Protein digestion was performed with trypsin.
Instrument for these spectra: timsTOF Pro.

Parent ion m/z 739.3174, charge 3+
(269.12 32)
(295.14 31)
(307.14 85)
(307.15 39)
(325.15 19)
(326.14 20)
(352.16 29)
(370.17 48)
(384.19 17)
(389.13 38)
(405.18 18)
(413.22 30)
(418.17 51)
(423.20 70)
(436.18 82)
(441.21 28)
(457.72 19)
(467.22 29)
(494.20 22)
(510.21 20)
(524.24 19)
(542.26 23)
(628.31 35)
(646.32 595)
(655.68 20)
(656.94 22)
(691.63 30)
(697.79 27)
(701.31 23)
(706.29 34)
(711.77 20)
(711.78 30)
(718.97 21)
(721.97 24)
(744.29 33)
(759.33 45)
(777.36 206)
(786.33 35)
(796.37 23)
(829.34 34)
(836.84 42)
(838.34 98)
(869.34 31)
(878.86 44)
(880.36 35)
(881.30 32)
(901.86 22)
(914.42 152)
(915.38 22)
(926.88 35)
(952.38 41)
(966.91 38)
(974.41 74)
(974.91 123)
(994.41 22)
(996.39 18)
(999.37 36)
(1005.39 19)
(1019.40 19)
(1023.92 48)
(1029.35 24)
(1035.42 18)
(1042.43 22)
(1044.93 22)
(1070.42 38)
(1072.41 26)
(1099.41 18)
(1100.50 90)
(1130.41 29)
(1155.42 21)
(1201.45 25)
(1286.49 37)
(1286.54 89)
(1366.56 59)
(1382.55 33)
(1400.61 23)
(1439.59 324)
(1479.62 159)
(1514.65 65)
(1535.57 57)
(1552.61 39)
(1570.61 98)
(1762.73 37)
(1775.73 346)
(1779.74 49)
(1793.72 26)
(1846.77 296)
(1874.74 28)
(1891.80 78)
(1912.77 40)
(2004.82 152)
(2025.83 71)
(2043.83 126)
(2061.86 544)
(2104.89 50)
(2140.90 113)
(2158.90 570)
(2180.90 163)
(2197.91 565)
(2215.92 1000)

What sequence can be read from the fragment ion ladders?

The precursor sits at m/z 739.3174 with charge 3+, so the neutral mass is 2214.930 Da.

Start at 19.018 (water plus a proton) and follow the y series from the C-terminus:
y2 307.14: +288.12 = perhaps C(+57.02) + K (order unknown)
y3 436.18: +129.04 = E
y5 646.32: +210.14 = perhaps L/I + P (order unknown)
y6 777.36: +131.04 = M
y7 914.42: +137.06 = H
y8 1100.50: +186.08 = W
y? 1400.61: +300.11 = perhaps H + Y, or N + W (order unknown)
y? 1514.65: +114.04 = N
y? 1775.73: +261.08 = perhaps C(+57.02) + T, or M(+15.99) + N (order unknown)
y? 1846.77: +71.04 = A
y? 2004.82: +158.05 = perhaps A + S, or G + T (order unknown)
y? 2061.86: +57.04 = G
y? 2158.90: +97.04 = P
From: last y ion; to: whole peptide (MH+); difference: 57.04 = G

b ladder, read from the N-terminal end, beginning with a proton (1.007):
b? 269.12: +268.11 = perhaps H + M (order unknown)
b? 370.17: +101.05 = T
b? 441.21: +71.04 = A
b? 542.26: +101.05 = T
b? 1439.59: +897.33 = an unresolved gap

Between the cleavages of b 269.12 and y 2004.82, by the precursor mass: 57.00 = G
Between the cleavages of b 542.26 and y 1514.65, by the precursor mass: 160.03 = C(+57.02)

What the steps support is GPGGTATC(cam)N[300.11]WHM[210.14]E[288.12]; they leave the rest open.

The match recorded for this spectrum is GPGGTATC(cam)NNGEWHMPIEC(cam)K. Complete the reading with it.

NGE weighs 300.107, for the gap of 300.11.
PI weighs 210.137, for the gap of 210.14.
C(cam)K weighs 288.126, for the gap of 288.12.
Whole peptide: calculated 2214.924 Da, measured 2214.930.

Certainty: near certain
Marked peaks: prec at 2215.92, y5 at 646.32, y19 at 2158.90, y18 at 2061.86, y14 at 1775.73, b14 at 1439.59, y15 at 1846.77, y6 at 777.36, y7 at 914.42, y17 at 2004.82, y18-H2O at 2043.83, y16(2+) iso1 at 974.91, y19-H2O at 2140.90, b15 at 1570.61, y8 at 1100.50, y2 at 307.14, y3 at 436.18, b18-H2O at 1891.80, y16(2+) at 974.41, b6-H2O at 423.20, y12 at 1514.65, y3-H2O at 418.17, b5 at 370.17, b15-H2O at 1552.61, internal-C(cam)NN at 389.13, b17-H2O at 1762.73, y5-H2O at 628.31, y13-NH3(2+) at 829.34, b4 at 269.12, a6 at 413.22, b14-NH3(2+) at 711.78, b5-H2O at 352.16, b6 at 441.21, y11 at 1400.61, b7 at 542.26, y17-NH3(2+) at 994.41, y15-NH3(2+) at 915.38, internal-GEWH at 510.21, y7(2+) at 457.72, b7-H2O at 524.24, b19(2+) at 1035.42, b12-NH3 at 1099.41, internal-PGGTA at 384.19